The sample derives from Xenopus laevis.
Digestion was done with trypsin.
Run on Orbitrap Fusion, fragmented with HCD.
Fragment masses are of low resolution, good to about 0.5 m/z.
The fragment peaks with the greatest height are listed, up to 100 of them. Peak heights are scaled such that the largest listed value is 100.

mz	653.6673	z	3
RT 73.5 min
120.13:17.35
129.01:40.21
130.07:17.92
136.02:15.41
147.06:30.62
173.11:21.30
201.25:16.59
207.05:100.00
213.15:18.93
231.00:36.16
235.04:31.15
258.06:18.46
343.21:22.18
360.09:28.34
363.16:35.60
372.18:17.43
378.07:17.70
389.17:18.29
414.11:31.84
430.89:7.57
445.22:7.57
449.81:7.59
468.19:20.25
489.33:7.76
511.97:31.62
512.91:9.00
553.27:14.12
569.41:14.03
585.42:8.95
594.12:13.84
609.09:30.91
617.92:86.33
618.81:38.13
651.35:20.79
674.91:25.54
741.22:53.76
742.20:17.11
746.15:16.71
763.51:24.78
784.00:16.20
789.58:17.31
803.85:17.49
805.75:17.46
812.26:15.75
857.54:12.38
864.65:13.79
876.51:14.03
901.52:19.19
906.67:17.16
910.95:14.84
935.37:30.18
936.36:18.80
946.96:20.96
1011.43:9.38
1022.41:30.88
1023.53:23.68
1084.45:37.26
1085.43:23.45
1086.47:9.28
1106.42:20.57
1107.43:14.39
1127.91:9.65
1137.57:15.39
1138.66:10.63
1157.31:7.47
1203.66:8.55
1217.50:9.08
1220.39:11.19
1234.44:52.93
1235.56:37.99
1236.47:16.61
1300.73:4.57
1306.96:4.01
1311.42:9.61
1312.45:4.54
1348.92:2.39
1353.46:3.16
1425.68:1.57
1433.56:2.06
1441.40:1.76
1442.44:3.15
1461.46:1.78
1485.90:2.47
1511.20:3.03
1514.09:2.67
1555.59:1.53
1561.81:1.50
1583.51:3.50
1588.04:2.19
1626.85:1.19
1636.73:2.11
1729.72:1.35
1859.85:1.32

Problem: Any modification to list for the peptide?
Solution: No reportable modification.

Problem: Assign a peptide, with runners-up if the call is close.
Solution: SFFTEIPDSPATLSYRK
Reliability: high, 99%

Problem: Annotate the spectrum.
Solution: 147.06 = y1+ | 553.27 = y4+ | 935.37 = y8+ | 468.19 = y8++ | 1022.41 = y9+ | 511.97 = y9++ | 1137.57 = y10+ | 569.41 = y10++ | 1234.44 = y11+ | 617.92 = y11++ | 449.81 = y12+++ | 789.58 = y14++ | 235.04 = b2+ | 363.16 = b6++ | 906.67 = b16++ | 129.01 = y1-H2O+ | 1217.50 = y11-NH3+ | 594.12 = b5-H2O+ | 207.05 = a2+ | 120.13 = immonium F | 136.02 = immonium Y | 1023.53 = y9+ isotope | 1138.66 = y10+ isotope | 1235.56 = y11+ isotope

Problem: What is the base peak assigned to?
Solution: Peak m/z 207.05 -> a2+: the first 2 residues (SF), charge 1+, minus CO.